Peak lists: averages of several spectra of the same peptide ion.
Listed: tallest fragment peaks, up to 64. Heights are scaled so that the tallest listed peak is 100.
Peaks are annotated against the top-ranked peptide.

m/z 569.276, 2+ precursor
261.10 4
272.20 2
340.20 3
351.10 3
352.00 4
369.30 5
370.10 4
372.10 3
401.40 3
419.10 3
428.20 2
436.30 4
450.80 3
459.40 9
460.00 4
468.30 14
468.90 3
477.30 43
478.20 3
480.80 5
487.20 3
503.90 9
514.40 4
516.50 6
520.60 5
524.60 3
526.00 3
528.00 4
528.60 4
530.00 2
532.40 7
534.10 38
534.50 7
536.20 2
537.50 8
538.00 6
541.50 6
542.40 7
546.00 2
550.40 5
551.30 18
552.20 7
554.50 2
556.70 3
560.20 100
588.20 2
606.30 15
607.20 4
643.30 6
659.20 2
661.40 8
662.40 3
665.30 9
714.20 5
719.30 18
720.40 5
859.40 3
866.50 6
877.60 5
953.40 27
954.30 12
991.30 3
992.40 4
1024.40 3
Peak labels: precursor-H2O^2 at 560.20; y(4) at 477.30; y(8) at 953.40; y(6) at 719.30; y(5) at 606.30; y(8)-H2O^2 at 468.30; y(8) isotope at 954.30; y(9)-H2O^2 at 503.90; b(6) at 661.40; b(5) at 532.40; b(6)-H2O at 643.30; y(7) at 866.50; b(8) at 877.60; b(5)-H2O at 514.40; y(5) isotope at 607.20; b(6) isotope at 662.40; b(8)-H2O at 859.40; y(4) isotope at 478.20; b(3) at 272.20
Match: LASM[Oxidation]LESENK
Estimated probability: 99%
Other candidates: -
Modified residues: oxidation on M4
Chemical formula: C46H80N12O19S
Calculated monoisotopic mass: 1136.5383 Da
Share of listed intensity explained: 55%
Protein match: Uncharacterized ABC transporter ATP-binding protein C825.01 (SPCC825.01, Q9USH9)
Residues: 207-216
Protein's organism: Schizosaccharomyces pombe
Residues whose order the peaks leave open: L1-A2, S7-E8, N9-K10

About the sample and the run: The sample was prepared from Schizosaccharomyces pombe. The technique used to fragment the peptides was CID. Fragments were measured at unit resolution, so match them within 0.5 m/z.